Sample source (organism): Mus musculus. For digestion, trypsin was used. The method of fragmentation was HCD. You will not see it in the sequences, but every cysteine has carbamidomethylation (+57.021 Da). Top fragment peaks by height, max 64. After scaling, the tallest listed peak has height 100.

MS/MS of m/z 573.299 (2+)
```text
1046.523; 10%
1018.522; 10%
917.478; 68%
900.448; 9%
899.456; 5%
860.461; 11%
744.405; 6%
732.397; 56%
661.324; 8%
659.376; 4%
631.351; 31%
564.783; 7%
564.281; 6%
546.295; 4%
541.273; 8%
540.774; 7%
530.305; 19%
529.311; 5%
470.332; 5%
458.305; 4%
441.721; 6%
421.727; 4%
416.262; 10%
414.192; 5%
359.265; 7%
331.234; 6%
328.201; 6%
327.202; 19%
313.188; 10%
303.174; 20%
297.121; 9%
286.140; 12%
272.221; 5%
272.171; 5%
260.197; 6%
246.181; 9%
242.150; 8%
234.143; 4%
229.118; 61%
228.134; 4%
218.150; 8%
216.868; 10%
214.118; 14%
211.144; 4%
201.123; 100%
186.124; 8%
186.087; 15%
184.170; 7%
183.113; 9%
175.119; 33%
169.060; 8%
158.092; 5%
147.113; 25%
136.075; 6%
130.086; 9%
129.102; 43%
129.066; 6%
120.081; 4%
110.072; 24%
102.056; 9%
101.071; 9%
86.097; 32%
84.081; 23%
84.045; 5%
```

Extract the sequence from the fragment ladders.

The precursor ion at m/z 573.299 carries charge 2+, so its neutral mass is 1144.583 Da.

From the C-terminus, the y series, with water plus one proton (19.018) as its origin:
y1 175.119: +156.101 = R
y2 303.174: +128.055 = Q
y3 416.262: +113.088 = L/I
y4 530.305: +114.043 = N
y5 631.351: +101.046 = T
y6 732.397: +101.046 = T
y7 860.461: +128.064 = Q
y8 917.478: +57.017 = G
y9 1046.523: +129.045 = E
Interval from the last y ion to the full peptide (MH+): 99.07 = V

Starting from a proton (1.007), the b series reads from the N-terminus:
b2 229.118: +228.111 = a gap that could be D + L/I, or E + V, or M + P
b3 286.140: +57.022 = G
b4 414.192: +128.052 = Q

The peptide VEGQTTNLQR is the match, with a theoretical mass of 1144.584 Da. The steps do not tell L from I, so the letters chosen there are not shown by the ladders.

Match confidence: almost certain
Identified fragments:
  84.045 immonium E-18
  86.097 immonium L/I
  101.071 immonium Q
  102.056 immonium E
  158.092 y1-17
  175.119 y1
  186.087 internal GQ
  201.123 a2
  228.134 internal NL
  229.118 b2
  242.150 internal LQ
  286.140 b3
  303.174 y2
  414.192 b4
  416.262 y3
  421.727 y7-18^2
  530.305 y4
  564.783 precursor-17^2
  631.351 y5
  732.397 y6
  860.461 y7
  899.456 y8-18
  900.448 y8-17
  917.478 y8
  1046.523 y9